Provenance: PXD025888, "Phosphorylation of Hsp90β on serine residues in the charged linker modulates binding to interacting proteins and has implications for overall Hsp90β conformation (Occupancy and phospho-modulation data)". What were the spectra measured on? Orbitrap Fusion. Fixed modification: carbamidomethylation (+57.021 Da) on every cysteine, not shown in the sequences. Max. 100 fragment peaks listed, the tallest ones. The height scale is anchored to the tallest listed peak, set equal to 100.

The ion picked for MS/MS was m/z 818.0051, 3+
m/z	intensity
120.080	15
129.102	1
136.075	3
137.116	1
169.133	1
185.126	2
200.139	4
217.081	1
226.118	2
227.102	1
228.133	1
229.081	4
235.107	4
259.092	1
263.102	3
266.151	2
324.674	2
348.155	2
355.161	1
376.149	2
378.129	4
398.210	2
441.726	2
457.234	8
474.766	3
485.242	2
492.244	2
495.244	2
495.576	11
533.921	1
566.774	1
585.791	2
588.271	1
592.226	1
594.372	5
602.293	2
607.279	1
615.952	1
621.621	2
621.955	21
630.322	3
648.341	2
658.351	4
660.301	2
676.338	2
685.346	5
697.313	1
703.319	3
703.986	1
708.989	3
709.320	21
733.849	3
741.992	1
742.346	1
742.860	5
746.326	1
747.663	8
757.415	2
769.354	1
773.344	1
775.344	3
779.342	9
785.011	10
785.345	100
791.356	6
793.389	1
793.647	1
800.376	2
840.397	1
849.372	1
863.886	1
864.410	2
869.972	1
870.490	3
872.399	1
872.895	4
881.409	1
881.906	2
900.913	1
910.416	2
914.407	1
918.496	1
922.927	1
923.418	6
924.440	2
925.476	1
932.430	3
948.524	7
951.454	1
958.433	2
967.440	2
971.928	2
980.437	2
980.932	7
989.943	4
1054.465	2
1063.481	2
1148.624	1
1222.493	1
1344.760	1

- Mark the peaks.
  120.080 = Imm-F, 136.075 = Imm-Y, 185.126 = y1, 217.081 = internal DT, 229.081 = b2, 235.107 = internal AY, 263.102 = internal DF, 324.674 = y7-H3PO4++, 348.155 = a3, 376.149 = b3, 378.129 = internal DFD, 398.210 = y8-H3PO4++, 441.726 = y9-H3PO4++, 485.242 = y10-H3PO4++, 566.774 = y11-H3PO4++, 592.226 = b5, 602.293 = y12-H3PO4++, 648.341 = y7-H3PO4, 685.346 = y13-H3PO4++, 741.992 = y19+++, 742.860 = y14-H3PO4++, 746.326 = y7, 785.345 = precursor-H3PO4+++, 800.376 = y15-H3PO4++, 849.372 = y15++, 881.906 = y16-H3PO4++, 932.430 = y17-H3PO4++, 980.437 = y9, 989.943 = y18-H3PO4++, 1063.481 = y19-H3PO4++, 1222.493 = b10

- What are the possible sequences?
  {"[+42.0106]-ADFDTYDDR[+10.0083]AYSSFGGGR[+10.0083]GS[+79.9663]R[+10.0083]": "95%"}